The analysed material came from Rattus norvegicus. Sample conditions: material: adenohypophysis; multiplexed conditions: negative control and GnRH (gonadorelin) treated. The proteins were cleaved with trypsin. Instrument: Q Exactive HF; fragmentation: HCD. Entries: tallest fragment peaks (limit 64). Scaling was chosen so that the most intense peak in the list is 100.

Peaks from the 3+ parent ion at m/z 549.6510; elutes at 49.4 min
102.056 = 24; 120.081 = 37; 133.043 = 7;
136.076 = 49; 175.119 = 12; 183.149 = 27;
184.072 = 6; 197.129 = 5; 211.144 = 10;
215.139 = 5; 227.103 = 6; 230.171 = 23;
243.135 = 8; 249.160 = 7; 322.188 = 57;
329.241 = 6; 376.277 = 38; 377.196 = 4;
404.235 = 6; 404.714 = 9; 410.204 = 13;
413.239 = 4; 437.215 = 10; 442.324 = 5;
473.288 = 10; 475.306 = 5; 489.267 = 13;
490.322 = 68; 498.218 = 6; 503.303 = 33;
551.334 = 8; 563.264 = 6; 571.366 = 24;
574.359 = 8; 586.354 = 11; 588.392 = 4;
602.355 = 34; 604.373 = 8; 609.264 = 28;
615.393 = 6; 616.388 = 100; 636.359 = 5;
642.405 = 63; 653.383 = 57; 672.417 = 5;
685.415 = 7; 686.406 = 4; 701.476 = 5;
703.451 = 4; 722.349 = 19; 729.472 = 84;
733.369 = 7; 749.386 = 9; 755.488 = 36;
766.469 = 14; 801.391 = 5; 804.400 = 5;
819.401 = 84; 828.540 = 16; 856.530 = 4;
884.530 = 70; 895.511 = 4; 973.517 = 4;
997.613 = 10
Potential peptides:
* [+229.1629]-SSVLLVPLGDDFR	0.99
Molecular formula: C72[13C]4H124N17[15N]O22; Monoisotopic mass: 1645.9242 Da; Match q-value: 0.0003; Neutral mass: 1645.931 Da; Order not shown by the fragments: S1-S2, G9-D10
Ion assignments: [(120.081, "immonium F"), (175.119, "y1"), (183.149, "int(PL-CO)"), (197.129, "int(VP)"), (211.144, "int(PL)"), (230.171, "cleaved tag"), (322.188, "y2"), (404.235, "b2"), (410.204, "y7++"), (437.215, "y3"), (475.306, "a3"), (498.218, "int(PLGDD)"), (503.303, "b3"), (588.392, "a4"), (609.264, "y5"), (616.388, "b4"), (701.476, "a5"), (722.349, "y6"), (729.472, "b5"), (801.391, "y7-H2O"), (819.401, "y7"), (828.540, "b6")]